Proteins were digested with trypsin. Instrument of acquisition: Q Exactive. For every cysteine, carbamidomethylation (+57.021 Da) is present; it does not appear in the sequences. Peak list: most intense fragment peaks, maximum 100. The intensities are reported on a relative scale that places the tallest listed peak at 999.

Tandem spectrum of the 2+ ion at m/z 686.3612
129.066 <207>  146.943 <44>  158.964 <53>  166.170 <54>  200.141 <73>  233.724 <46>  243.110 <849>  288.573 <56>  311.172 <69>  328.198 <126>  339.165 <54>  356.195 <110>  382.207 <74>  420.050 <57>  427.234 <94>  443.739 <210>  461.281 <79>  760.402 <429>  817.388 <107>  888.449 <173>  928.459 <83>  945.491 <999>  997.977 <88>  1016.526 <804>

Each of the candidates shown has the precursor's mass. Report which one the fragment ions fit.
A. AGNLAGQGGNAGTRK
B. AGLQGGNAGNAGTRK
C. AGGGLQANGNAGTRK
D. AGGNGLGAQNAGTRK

Option A, AGNLAGQGGNAGTRK.

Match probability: 0.99
Fragment assignments:
ion	m/z
y4	461.281
y8	760.402
y10 +GQ	945.491
y11 +A	1016.526
b2 +AG	129.066
b3 +N	243.110
b4 +L	356.195
b5 +A	427.234
y10-NH3	928.459
b4-NH3	339.165
a4	328.198